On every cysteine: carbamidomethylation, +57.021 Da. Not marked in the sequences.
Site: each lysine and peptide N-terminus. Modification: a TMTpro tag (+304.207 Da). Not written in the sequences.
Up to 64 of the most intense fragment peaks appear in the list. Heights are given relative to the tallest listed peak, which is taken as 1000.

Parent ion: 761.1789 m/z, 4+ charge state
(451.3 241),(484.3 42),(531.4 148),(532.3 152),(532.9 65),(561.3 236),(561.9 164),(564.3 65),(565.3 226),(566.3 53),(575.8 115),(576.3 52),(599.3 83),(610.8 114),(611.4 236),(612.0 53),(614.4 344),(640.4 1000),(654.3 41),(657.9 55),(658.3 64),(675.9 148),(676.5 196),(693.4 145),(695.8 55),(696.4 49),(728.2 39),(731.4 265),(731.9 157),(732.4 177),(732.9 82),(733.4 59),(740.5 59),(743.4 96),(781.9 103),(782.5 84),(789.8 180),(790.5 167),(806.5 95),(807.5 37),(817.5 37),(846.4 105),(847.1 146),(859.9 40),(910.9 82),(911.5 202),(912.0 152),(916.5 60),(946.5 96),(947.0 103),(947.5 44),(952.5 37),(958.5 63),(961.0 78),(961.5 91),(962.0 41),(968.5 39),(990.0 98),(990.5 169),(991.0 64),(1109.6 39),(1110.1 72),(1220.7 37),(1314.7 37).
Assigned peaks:
451.3,y(1) +K
565.3,y(2) +N
693.4,y(3) +Q
806.5,y(4) +L
532.3,y(7)²⁺ +GTV
575.8,y(8)²⁺ +S
675.9,y(10)²⁺ +EA
781.9,y(12)²⁺ +VL
817.5,y(13)²⁺ +A
961.5,y(16)²⁺ +VST
531.4,b(2) +LI
958.5,b(6)
1220.7,b(8) +YV
740.5,b(11)²⁺ +STA
789.8,b(12)²⁺ +V
846.4,b(13)²⁺ +L
910.9,b(14)²⁺ +E
947.0,b(15)²⁺ +A
990.5,b(16)²⁺ +S
731.4,b(11)-H2O²⁺
1109.6,b(19)-H2O²⁺
566.3,y(2)+i
807.5,y(4)+i
Peptide: LIPSENYVSTAVLEASGTVLQNK
Conf.: very strong
Protein match: Serine hydroxymethyltransferase (glyA, A0A291QEP3)
Location: 42-64
Observed mass: 3040.686 Da
Stretches of unproven order: L1-I2, P3-N6, S9-T10, G17-V19

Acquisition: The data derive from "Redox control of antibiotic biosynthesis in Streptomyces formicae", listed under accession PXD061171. The sample was taken from Streptomyces formicae. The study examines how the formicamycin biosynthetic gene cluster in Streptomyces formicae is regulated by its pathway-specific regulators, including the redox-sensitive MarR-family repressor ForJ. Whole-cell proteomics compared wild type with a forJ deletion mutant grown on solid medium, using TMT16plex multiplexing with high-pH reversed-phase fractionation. Sample details: material: whole-cell biomass; medium: SFM agar; time: 5 days growth. The enzyme used for digestion was trypsin. Run on Orbitrap Eclipse, fragmented with CID. Fragment masses are of low resolution, good to about 0.5 m/z.